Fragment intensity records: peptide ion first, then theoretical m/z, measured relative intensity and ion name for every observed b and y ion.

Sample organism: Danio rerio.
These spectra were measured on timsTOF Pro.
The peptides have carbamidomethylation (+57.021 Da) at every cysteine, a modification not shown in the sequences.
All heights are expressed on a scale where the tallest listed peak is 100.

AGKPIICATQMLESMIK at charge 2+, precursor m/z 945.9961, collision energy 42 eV
257.161 41 b3
260.197 38 y2
354.214 54 b4
391.237 17 y3
467.298 88 b5
478.269 34 y4
580.382 100 b6
607.312 39 y5
720.396 16 y6
740.412 28 b7
811.449 16 b8
851.437 43 y7
912.497 31 b9
979.495 20 y8
1040.556 20 b10
1080.543 22 y9
1151.580 31 y10
1171.596 17 b11
1284.680 20 b12
1311.611 16 y11
1413.723 9 b13
1424.695 31 y12

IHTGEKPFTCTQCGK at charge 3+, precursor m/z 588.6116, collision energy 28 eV
251.150 83 b2
352.198 51 b3
364.165 92 y3
409.219 59 b4
492.223 29 y4
506.267 46 b9^2+
538.262 32 b5
549.739 71 y9^2+
593.271 59 y5
613.786 51 y10^2+
636.806 64 b11^2+
666.357 12 b6
678.308 51 y11^2+
706.818 90 y12^2+
753.302 61 y6
757.342 100 y13^2+
825.872 24 y14^2+
854.349 22 y7
910.478 34 b8
1001.418 14 y8
1098.471 84 y9

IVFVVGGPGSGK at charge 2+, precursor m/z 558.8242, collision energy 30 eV
348.188 8 y4
360.228 41 b3
445.241 58 y5
459.297 48 b4
502.262 12 y6
559.283 59 y7
658.352 100 y8
757.420 34 y9
904.489 16 y10
970.536 9 b11